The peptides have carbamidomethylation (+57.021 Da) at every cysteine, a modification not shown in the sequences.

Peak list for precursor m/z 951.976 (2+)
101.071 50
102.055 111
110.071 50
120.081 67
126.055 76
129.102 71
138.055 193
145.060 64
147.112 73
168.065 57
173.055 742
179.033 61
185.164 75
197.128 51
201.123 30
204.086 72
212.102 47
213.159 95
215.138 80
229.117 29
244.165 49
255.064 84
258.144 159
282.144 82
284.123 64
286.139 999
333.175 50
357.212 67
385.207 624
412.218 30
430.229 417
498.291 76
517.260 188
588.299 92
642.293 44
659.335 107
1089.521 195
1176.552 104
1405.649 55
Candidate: [+43.0058]-EIVLTQSPTTMAASPGEK (confidence 90%)
Formula: C80H135N21O30S
Calculated monoisotopic mass: 1901.9404 Da
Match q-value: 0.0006
Neutral mass: 1901.937 Da
Residues whose order the peaks leave open: T5-Q6, P8-M11, G16-E17
Assignments: 286.139 = b2, 173.055 = b1, 385.207 = b3, 430.229 = y4, 1089.521 = y11, 517.260 = y5, 258.144 = a2, 102.055 = immonium E, 659.335 = y7, 1176.552 = y12, 213.159 = int(IV), 588.299 = y6, 215.138 = int(LT), 498.291 = b4, 185.164 = int(IV-28), 147.112 = y1, 129.102 = y1-18, 357.212 = a3, 145.060 = a1, 284.123 = int(PGE), 1405.649 = y14, 197.128 = int(LT-18), 333.175 = y3, 101.071 = immonium Q, 412.218 = y4-18

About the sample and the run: The sample derives from Rattus norvegicus. Conditions of this sample: method: nanoLC-MS/MS, data-dependent acquisition, label-free. The proteins had been digested by trypsin.